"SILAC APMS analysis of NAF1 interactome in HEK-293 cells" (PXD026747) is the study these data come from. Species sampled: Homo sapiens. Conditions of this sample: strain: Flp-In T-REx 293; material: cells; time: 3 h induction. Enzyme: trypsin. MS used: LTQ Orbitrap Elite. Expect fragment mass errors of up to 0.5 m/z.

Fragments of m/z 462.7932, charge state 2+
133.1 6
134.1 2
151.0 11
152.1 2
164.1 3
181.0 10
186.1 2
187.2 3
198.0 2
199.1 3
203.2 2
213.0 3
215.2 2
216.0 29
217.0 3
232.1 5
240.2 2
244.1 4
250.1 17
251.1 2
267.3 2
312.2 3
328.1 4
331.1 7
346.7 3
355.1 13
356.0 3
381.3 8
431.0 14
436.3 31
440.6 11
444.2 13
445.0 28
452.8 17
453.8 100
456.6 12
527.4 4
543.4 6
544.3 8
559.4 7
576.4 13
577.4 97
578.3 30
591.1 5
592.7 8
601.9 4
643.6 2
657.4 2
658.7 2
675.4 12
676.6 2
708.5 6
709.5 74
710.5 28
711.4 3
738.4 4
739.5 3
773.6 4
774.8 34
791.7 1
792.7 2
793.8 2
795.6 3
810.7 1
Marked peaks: [(133.1, "y1-H2O+"), (151.0, "y1+"), (199.1, "b2-NH3+"), (216.0, "b2+"), (250.1, "y2+"), (331.1, "b3-NH3+"), (355.1, "y6++"), (381.3, "y3+"), (453.8, "precursor-H2O++"), (527.4, "b5-NH3+"), (544.3, "b5+"), (577.4, "y5+"), (578.3, "y5+ isotope"), (675.4, "b6+"), (709.5, "y6+"), (710.5, "y6+ isotope")]
Proposed peptides:
#1 SQK[Label:2H(4)]PVMVK[Label:2H(4)] | confident, 99%
PTMs: a SILAC label on K3 and a SILAC label on K8 | Monoisotopic mass: 923.5714 Da | Bond coverage: 5 of 7 | Protein: Large ribosomal subunit protein eL28 (RPL28, P46779) | Protein positions: 120-127 | Taxon: Homo sapiens | Stretches of unproven order: S1-Q2, P4-V5